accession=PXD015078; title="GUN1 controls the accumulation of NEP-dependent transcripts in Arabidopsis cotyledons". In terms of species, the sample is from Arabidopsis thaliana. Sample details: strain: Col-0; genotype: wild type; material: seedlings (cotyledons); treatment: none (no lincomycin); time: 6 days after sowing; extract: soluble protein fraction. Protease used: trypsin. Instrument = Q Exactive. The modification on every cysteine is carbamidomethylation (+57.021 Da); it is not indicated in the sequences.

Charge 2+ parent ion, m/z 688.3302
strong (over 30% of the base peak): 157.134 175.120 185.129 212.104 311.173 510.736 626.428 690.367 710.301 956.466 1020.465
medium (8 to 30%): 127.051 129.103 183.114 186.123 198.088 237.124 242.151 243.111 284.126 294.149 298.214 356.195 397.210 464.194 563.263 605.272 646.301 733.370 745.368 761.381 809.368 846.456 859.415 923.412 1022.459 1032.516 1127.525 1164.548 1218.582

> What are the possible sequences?
LAGNPNVM(+15.99)VCER - almost certain, 99%

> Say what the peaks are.
175.12 → y1
464.19 → y3
563.26 → y4
710.30 → y5
809.37 → y6
923.41 → y7
1020.47 → y8
510.74 → y8++
185.13 → b2
242.15 → b3
356.20 → b4
646.30 → y5-CH4SO
745.37 → y6-CH4SO
859.42 → y7-CH4SO
956.47 → y8-CH4SO
1127.53 → y10-CH4SO
157.13 → a2
243.11 → internal-AGN
311.17 → internal-PNV